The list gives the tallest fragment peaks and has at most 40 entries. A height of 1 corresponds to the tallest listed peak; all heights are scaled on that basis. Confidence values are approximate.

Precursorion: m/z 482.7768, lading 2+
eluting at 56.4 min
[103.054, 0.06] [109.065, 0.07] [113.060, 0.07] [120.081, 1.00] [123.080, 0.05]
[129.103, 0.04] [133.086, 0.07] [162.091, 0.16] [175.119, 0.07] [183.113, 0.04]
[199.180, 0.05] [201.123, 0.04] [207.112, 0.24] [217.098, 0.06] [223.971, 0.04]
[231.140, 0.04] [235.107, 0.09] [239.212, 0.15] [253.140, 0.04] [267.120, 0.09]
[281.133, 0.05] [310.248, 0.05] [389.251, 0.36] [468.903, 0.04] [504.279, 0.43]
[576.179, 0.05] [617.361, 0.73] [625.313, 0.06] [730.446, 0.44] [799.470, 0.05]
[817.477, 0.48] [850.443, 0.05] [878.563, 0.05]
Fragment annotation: 175.119 y1; 389.251 y3; 504.279 y4; 617.361 y5; 730.446 y6; 817.477 y7; 235.107 b2; 799.470 y7-H2O; 217.098 b2-H2O; 207.112 a2; 183.113 SI-H2O internal; 201.123 SI internal; 120.081 imm F
First choice: FSILDTIR (99%)
Formula: C44H73N11O13; Calculated monoisotopic mass: 963.5389 Da; Matched intensity: 76%; Bond coverage: 6 of 7; Species: Clostridioides difficile; Precursor neutral mass: 963.539 Da

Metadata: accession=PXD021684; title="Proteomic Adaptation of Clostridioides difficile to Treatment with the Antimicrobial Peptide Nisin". Species: Clostridioides difficile 630. Recorded for this sample: strain: 630Δerm; genotype: wild type; material: cells; medium: brain heart infusion; treatment: none (control, before nisin); time: 0 min; extract: membrane fraction; method: Q Exactive, top10 DDA. The peptides come from proteins digested with trypsin. The peptide ions were fragmented by HCD.